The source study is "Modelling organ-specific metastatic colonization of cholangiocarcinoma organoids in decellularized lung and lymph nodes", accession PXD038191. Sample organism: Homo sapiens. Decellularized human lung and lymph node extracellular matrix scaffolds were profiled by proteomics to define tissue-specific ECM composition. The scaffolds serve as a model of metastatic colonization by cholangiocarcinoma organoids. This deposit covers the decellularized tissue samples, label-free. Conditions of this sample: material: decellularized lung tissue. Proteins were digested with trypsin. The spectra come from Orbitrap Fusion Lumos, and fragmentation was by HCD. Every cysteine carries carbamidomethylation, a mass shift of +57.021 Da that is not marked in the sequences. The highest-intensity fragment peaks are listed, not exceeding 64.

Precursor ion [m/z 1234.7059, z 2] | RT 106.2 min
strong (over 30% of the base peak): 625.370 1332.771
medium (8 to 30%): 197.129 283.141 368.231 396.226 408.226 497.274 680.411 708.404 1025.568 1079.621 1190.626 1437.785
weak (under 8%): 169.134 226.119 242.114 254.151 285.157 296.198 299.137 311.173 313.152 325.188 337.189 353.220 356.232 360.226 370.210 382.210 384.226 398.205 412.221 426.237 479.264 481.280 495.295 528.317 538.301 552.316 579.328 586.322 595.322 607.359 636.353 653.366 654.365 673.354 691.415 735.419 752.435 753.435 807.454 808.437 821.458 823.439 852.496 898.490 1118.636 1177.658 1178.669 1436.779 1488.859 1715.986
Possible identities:
1. GAAGLGGLGVGGLGVPGVGGLGGIPPAAAAK	90%
Modifications: none
Calculated mass: 2467.3911 Da
Mass error: +2.5 ppm
Share of listed intensity explained: 49%
Backbone bonds with an ion: 10 of 30
From protein: Elastin (ELN, P15502)
Residues: 705-735
Protein's organism: Homo sapiens
Neutral mass: 2467.397 Da
Stretches of unproven order: G1-L5, G6-G9, G11-L13, G14-V15, P16-V18, G19-L21, G22-I24, P26-A27, A28-K31
Peaks accounted for: int. GVP (254.151); int. GLGG (285.157); int. GVPG (311.173); int. GGIP (325.188); int. PPAA (337.189); int. VPGV (353.220); y4 (360.226); b5 (370.210); int. PAAAA (382.210); int. PPAAA (408.226); int. PPAAAA (479.264); int. PGVGGL (481.280); y6 (528.317); b8-18 (579.328); y7 (625.370); b9-18 (636.353); b9 (654.365); b10-18 (735.419); b10 (753.435); y10 (852.496); y13 (1079.621); b15-18 (1118.636); y16 (1332.771); y18 (1488.859); y21 (1715.986)